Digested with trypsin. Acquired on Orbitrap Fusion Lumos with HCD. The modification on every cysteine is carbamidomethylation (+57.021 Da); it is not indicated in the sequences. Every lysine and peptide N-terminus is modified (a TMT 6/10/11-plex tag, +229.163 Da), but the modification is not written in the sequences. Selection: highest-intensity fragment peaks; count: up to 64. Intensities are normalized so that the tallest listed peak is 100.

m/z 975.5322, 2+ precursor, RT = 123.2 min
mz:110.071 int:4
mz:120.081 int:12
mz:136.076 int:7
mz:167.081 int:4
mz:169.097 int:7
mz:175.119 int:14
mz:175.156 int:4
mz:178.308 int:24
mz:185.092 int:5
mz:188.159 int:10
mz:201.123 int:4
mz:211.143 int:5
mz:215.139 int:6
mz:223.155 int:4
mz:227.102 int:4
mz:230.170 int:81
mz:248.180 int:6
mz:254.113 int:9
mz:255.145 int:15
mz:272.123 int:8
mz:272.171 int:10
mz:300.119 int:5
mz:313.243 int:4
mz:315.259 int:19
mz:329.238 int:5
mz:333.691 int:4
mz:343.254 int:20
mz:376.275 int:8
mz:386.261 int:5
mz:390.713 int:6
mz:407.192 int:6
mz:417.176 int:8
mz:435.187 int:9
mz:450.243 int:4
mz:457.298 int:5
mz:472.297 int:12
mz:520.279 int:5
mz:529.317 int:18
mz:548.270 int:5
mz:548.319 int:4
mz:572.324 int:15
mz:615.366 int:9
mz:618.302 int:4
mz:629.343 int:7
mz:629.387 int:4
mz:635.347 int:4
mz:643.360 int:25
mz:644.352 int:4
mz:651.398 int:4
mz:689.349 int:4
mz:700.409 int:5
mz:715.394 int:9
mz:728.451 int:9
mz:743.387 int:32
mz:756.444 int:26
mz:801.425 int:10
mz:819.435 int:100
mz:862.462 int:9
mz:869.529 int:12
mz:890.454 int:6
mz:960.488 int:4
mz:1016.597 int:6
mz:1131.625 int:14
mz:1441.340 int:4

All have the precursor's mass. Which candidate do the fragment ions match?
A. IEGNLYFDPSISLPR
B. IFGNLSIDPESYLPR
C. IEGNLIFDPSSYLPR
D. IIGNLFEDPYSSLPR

IEGNLIFDPSSYLPR, listed as C. The b and y ion matches total 7 for A, 5 for B, 13 for C and 7 for D.

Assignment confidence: 0.99
Peak assignments: immonium F (120.081); immonium Y (136.076); internal-PS-H2O (167.081); y1 (175.119); internal-PS (185.092); internal-LP (211.143); intact tag (230.170); internal-PSS-H2O (254.113); y2-NH3 (255.145); internal-PSS (272.123); y2 (272.171); internal-DPS (300.119); a1 (315.259); b1 (343.254); internal-PSSY (435.187); b2 (472.297); b3 (529.317); internal-PSSYL (548.270); y4 (548.319); a4 (615.366); y5 (635.347); b4 (643.360); a5 (728.451); b5 (756.444); y7-H2O (801.425); y7 (819.435); b6 (869.529); b7 (1016.597); b8 (1131.625)